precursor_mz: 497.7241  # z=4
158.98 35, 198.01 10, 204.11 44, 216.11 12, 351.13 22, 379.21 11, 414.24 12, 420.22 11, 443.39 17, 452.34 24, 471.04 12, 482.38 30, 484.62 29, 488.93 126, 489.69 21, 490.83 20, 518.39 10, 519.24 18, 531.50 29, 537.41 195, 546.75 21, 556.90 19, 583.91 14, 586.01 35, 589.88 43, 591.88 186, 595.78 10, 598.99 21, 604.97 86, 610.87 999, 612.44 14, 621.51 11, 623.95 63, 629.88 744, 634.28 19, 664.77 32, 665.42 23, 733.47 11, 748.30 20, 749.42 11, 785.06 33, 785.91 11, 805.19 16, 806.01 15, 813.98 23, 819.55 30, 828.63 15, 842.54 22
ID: TGGYGSHSEVQHNDVSEGK
Probability: 0.99
Could also be: -
Modifications: none; Chemical formula: C81H122N26O33; Monoisotopic mass: 1986.8668 Da; Cleavages seen: 8 of 18; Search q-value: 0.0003; Observed mass: 1986.867 Da; Order not fixed by the main ion series: G5-H7, S8-H12, N13-V15, S16-E17, G18-K19
Identified fragments: 204.11: y2 | 748.30: y7 | 664.77: y12²⁺ | 537.41: y15³⁺ | 591.88: y16³⁺ | 610.87: y17³⁺ | 629.88: y18³⁺ | 158.98: b2 | 785.06: b15²⁺ | 819.55: b16-H2O²⁺ | 351.13: a4 | 604.97: y17-H2O³⁺ or y17-NH3³⁺ | 749.42: y7 M+1

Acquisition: Recorded for this sample: run type: standard; material: synthetic tryptic peptide pool. Acquisition details: instrument Orbitrap Fusion ETD, fragmentation CID. Fragments were measured at unit resolution, so match them within 0.5 m/z. Origin: chemical peptide synthesis.